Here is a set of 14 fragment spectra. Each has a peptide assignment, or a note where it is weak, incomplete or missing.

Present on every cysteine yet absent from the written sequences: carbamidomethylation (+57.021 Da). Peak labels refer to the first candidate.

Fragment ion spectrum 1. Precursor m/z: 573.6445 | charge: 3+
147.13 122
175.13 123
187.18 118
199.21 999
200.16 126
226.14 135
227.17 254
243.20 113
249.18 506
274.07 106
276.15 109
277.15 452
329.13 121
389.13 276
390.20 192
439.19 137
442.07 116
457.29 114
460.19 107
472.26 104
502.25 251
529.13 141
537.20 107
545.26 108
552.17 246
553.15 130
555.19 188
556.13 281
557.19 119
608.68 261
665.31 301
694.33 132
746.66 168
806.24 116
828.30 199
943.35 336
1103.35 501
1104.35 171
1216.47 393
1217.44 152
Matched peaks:
ion	m/z
y1	147.13
a2	199.21
b2	227.17
y6^3+	277.15
y3	389.13
y7^2+	472.26
y4	502.25
y8^2+	552.17
y9^2+	608.68
y5	665.31
y11^2+	746.66
y6	828.30
y7	943.35
y8	1103.35
y8 isotope	1104.35
y9	1216.47
Peptide: LIYLLCDYYINKK
Assignment confidence: very strong, 99%
Backbone bonds with an ion: 9 of 12

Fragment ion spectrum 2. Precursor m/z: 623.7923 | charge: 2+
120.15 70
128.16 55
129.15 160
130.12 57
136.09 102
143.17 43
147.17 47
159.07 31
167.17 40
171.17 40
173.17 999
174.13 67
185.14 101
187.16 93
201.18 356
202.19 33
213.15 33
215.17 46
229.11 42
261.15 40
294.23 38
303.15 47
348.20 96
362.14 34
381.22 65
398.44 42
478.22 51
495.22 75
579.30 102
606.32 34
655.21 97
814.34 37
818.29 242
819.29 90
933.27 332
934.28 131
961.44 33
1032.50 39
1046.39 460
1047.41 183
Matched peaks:
ion	m/z
imm(F)	120.15
y1-18	129.15
imm(Y)	136.09
y1	147.17
a2	173.17
b2	201.18
y2	294.23
y3	381.22
y4-17	478.22
y4	495.22
y5	655.21
y6	818.29
y6 isotope	819.29
y7	933.27
y7 isotope	934.28
y8	1046.39
y8 isotope	1047.41
Peptide: TVIDYCNSFK
Assignment confidence: very strong, 99%
Backbone bonds with an ion: 8 of 9

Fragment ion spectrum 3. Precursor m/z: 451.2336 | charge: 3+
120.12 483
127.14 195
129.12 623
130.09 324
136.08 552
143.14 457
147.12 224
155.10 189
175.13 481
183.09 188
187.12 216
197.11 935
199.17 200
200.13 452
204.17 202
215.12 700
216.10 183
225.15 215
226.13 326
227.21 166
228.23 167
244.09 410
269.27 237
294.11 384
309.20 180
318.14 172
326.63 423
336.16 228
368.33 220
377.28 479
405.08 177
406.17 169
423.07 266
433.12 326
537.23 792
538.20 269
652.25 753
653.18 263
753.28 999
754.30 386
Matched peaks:
ion	m/z
imm(F)	120.12
y1	175.13
a2	215.12
b2-18	225.15
y4^2+	269.27
y5^2+	326.63
y6-18^2+	368.33
y6^2+	377.28
y4	537.23
y4 isotope	538.20
y5	652.25
y5 isotope	653.18
y6	753.28
y6 isotope	754.30
Peptide: EIENITN[+0.9840]SFKR
Assignment confidence: very strong, 99%
Backbone bonds with an ion: 4 of 10

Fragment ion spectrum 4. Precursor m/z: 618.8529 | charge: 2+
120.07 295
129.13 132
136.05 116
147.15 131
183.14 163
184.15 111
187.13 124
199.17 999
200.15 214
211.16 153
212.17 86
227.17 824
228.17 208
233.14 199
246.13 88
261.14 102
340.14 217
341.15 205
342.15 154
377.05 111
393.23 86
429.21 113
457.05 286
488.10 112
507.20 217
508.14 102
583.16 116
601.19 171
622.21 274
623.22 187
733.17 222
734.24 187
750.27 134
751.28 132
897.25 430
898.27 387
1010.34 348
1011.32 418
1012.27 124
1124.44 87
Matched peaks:
ion	m/z
imm(F)	120.07
y1	147.15
a2	199.17
b2	227.17
y2	246.13
b3	340.14
y3	393.23
y4	507.20
y5	622.21
y6	750.27
y7	897.25
y8	1010.34
Peptide: ILLFQN[+0.9840]NFVK
Assignment confidence: weak, 55%
Alternatives: ILLFQNN[+0.9840]FVK - weak, 40%
The peaks do not settle the modification site.

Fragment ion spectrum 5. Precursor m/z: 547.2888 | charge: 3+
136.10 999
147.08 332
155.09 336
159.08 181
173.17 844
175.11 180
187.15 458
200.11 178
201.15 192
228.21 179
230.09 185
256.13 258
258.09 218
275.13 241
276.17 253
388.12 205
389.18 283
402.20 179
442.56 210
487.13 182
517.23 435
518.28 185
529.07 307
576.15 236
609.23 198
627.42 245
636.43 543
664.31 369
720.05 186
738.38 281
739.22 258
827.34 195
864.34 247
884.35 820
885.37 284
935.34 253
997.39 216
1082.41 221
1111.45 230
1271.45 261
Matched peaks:
ion	m/z
imm(Y)	136.10
y1	147.08
b2	155.09
b3	256.13
y2-18	258.09
y2	276.17
y3	389.18
y7^2+	442.56
y4	517.23
y4 isotope	518.28
b5	529.07
y10-18^2+	627.42
y10^2+	636.43
y5	664.31
b13-18^2+ or b7-18	738.38
y6	827.34
y7	884.35
y7 isotope	885.37
y8	997.39
y9	1111.45
y10	1271.45
Peptide: GPTICNLGYFKLEK
Assignment confidence: very strong, 99%
Backbone bonds with an ion: 12 of 13

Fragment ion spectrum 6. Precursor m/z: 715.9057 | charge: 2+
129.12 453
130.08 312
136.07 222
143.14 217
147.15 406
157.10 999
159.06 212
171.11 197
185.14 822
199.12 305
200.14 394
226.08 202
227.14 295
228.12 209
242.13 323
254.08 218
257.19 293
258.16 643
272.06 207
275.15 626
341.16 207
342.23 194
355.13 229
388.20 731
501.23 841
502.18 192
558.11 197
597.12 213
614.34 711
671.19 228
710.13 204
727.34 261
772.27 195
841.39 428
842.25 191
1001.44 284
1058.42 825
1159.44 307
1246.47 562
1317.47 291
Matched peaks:
ion	m/z
y1-18	129.12
y1	147.15
a2	157.10
b2	185.14
b3-18	254.08
y2-18	257.19
b3	272.06
y2	275.15
b4-18	355.13
y3	388.20
y4	501.23
y4 isotope	502.18
y5	614.34
y6	727.34
y7	841.39
y7 isotope	842.25
y8	1001.44
y9	1058.42
y10	1159.44
y11	1246.47
y12	1317.47
Peptide: IASTGCNLLLIQK
Assignment confidence: very strong, 99%
Backbone bonds with an ion: 12 of 12

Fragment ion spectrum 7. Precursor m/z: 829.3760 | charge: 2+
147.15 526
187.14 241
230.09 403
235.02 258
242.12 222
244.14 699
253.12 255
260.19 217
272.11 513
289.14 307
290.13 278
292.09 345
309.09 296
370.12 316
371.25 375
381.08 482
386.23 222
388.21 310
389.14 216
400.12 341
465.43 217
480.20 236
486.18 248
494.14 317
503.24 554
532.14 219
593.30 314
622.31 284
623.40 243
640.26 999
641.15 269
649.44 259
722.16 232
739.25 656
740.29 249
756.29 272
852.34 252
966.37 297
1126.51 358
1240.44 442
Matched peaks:
ion	m/z
y1	147.15
y2-18	242.12
y2	260.19
b2-18	272.11
y6^2+ or y3-18	370.12
y3	388.21
b3-18	400.12
y4-17	486.18
y4	503.24
b4	532.14
y5-18	622.31
y5	640.26
y5 isotope	641.15
y6	739.25
y6 isotope	740.29
y7	852.34
y8	966.37
y9	1126.51
y10	1240.44
Peptide: ECQNCNIVHDQLK
Assignment confidence: very strong, 99%
Backbone bonds with an ion: 10 of 12

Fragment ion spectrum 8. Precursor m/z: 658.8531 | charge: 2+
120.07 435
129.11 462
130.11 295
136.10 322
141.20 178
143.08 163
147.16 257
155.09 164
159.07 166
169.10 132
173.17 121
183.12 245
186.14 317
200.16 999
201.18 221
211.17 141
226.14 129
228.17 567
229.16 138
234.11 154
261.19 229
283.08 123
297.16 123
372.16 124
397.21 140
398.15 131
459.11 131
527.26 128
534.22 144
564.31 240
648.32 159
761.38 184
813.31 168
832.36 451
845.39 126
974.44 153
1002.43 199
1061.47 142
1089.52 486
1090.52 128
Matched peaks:
ion	m/z
y1-18	129.11
y1	147.16
a2	200.16
b2-17	211.17
b2	228.17
y2	261.19
b3-18	297.16
b4	372.16
y4	534.22
y5	648.32
y6	761.38
y7	832.36
y9	1002.43
y10	1089.52
y10 isotope	1090.52
Peptide: NLSGIALNCINK
Assignment confidence: very strong, 99%
Backbone bonds with an ion: 9 of 11

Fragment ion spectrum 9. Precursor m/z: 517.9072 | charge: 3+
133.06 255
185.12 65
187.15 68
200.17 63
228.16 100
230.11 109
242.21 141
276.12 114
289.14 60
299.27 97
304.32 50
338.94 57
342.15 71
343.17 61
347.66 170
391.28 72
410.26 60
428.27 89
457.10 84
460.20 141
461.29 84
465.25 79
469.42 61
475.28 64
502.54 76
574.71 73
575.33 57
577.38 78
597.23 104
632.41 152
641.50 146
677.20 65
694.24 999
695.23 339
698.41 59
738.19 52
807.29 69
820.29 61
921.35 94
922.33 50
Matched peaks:
ion	m/z
y2	289.14
y5^2+	299.27
y6^2+	347.66
y4	460.20
y11^2+	574.71
y5	597.23
y12^2+ or b13^2+	632.41
y6-17	677.20
y6	694.24
y6 isotope	695.23
y7	807.29
y8	921.35
y8 isotope	922.33
Peptide: GACDGGLNIPHGNNR
Assignment confidence: very strong, 99%
Backbone bonds with an ion: 7 of 14

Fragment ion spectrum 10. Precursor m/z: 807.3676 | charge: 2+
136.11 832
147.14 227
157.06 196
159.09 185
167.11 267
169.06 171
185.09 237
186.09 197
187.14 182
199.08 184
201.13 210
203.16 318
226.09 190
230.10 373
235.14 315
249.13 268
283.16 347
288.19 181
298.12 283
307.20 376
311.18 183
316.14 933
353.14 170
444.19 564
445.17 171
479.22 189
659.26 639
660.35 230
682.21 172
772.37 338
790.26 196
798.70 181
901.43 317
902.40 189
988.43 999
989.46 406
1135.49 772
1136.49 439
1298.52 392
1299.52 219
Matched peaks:
ion	m/z
imm(Y)	136.11
y1	147.14
b2-18	185.09
b2	203.16
a3	288.19
b3-18	298.12
y2	307.20
b3	316.14
y3	444.19
y3 isotope	445.17
b4	479.22
y5	659.26
y5 isotope	660.35
y6	772.37
p-18^2+	798.70
y7	901.43
y7 isotope	902.40
y8	988.43
y8 isotope	989.46
y9	1135.49
y9 isotope	1136.49
y10	1298.52
y10 isotope	1299.52
Peptide: SDIYFSEISQHCK
Assignment confidence: very strong, 99%
Backbone bonds with an ion: 10 of 12

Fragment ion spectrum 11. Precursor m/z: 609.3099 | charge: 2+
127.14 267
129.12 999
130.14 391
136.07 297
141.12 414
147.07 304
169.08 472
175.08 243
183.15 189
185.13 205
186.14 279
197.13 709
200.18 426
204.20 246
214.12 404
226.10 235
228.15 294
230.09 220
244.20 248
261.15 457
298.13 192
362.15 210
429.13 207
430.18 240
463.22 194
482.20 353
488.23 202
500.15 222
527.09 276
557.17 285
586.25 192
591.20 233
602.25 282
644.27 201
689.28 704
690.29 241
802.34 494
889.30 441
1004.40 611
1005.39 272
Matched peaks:
ion	m/z
y1-18	129.12
y1	147.07
a2	186.14
b2	214.12
y2	261.15
y4	488.23
y5	602.25
y6	689.28
y6 isotope	690.29
y7	802.34
y8	889.30
y9	1004.40
y9 isotope	1005.39
Peptide: VNN[+0.9840]SLSNNINK
Assignment confidence: very strong, 99%
Backbone bonds with an ion: 8 of 10

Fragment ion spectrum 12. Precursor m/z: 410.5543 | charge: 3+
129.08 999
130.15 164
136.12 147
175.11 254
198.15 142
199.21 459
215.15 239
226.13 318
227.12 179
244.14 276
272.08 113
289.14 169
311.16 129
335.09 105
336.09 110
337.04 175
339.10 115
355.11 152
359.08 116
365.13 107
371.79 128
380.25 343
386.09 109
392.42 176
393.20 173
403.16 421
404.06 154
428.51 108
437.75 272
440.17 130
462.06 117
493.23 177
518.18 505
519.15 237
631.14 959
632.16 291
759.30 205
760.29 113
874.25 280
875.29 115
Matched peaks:
ion	m/z
y1	175.11
a2	199.21
y2-17	272.08
y2	289.14
y6^2+	380.25
y3-17	386.09
y3	403.16
y3 isotope	404.06
y7^2+	437.75
y8-18^2+	493.23
y4	518.18
y4 isotope	519.15
y5	631.14
y5 isotope	632.16
y6	759.30
y6 isotope	760.29
y7	874.25
y7 isotope	875.29
Peptide: ILEN[+0.9840]KIDNNR
Assignment confidence: strong, 95%
Backbone bonds with an ion: 7 of 9

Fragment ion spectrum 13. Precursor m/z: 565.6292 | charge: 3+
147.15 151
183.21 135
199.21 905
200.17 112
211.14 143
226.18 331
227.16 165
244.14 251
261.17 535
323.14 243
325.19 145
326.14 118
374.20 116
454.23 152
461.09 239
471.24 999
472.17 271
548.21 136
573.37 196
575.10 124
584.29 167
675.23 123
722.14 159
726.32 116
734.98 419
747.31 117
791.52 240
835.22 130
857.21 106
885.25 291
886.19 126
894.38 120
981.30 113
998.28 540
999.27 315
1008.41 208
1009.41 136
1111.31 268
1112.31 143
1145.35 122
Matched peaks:
ion	m/z
y1	147.15
a2	199.21
y2-17	244.14
y2	261.17
y3	374.20
y4-17	454.23
y4	471.24
y4 isotope	472.17
y9^2+	573.37
y5	584.29
y11^2+	734.98
y6	747.31
y12^2+	791.52
y7	894.38
y8	1008.41
y8 isotope	1009.41
b8	1111.31
b8 isotope	1112.31
Peptide: IICYHNFYLPLNK
Assignment confidence: very strong, 99%
Backbone bonds with an ion: 11 of 12

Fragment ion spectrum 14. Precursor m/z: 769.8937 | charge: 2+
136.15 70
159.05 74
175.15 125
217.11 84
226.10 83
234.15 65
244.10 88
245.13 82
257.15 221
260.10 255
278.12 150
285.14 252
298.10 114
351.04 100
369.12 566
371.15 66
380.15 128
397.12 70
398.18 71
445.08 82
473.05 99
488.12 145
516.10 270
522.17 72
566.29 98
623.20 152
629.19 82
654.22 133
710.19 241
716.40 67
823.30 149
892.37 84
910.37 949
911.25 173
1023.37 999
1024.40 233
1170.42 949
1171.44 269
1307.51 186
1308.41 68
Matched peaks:
ion	m/z
y1	175.15
y2-18	244.10
b3-18	351.04
b3	369.12
a4	488.12
b4	516.10
y4	522.17
y5	623.20
b5	629.19
y11^2+	654.22
y6	710.19
b6	716.40
y7	823.30
y8-18	892.37
y8	910.37
y8 isotope	911.25
y9	1023.37
y9 isotope	1024.40
y10	1170.42
y10 isotope	1171.44
y11	1307.51
y11 isotope	1308.41
Peptide: ACHFISISTIFSR
Assignment confidence: very strong, 99%
Backbone bonds with an ion: 9 of 12

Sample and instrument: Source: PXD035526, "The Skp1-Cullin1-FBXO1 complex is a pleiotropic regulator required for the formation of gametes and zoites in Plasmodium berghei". The material is from Plasmodium berghei anka. Formaldehyde-fixed parasites lysed in RIPA, anti-HA magnetic bead immunoprecipitation, on-bead urea reduction/alkylation and trypsin digestion, C18 desalting; nanoLC-ESI-MS/MS DDA on Q Exactive Plus or Orbitrap Fusion Lumos, 90 min C18 gradient. Fragments were measured at unit resolution, so match them within 0.5 m/z.